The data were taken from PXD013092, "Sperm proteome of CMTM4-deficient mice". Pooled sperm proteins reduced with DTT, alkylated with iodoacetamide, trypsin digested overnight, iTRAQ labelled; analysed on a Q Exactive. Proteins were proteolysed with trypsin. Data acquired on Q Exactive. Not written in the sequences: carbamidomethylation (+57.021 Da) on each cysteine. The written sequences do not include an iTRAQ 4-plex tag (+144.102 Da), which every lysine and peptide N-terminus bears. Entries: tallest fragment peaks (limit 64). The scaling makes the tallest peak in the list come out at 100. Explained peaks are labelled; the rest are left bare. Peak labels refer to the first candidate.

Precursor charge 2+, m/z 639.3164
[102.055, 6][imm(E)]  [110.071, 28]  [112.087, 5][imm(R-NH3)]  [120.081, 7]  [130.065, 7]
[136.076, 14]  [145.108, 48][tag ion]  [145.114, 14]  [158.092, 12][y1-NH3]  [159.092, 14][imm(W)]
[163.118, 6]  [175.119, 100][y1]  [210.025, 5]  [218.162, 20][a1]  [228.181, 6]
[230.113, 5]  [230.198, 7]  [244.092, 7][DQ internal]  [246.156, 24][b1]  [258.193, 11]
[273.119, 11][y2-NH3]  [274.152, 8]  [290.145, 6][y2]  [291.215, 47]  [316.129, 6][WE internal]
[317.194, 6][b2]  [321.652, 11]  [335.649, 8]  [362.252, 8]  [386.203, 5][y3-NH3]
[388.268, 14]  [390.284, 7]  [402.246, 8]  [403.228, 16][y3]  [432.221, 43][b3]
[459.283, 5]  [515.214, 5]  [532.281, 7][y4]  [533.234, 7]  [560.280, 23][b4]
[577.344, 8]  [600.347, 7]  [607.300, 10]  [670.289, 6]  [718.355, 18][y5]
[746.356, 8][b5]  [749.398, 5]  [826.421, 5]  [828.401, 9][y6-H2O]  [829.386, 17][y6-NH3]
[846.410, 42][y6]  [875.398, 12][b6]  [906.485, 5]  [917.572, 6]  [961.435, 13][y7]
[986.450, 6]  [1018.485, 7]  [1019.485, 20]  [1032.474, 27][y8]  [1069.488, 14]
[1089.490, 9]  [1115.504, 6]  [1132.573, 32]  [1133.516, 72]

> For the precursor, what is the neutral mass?
1276.618 Da = 2 × (m/z − 1.00728).

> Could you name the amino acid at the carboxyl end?
That is arginine (R).

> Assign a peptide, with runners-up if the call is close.
TADQWEIDR (0.99)

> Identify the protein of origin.
Tyrosine-protein kinase FRK (Frk, Q922K9), residues 230 to 238 (shared; other genes: 1).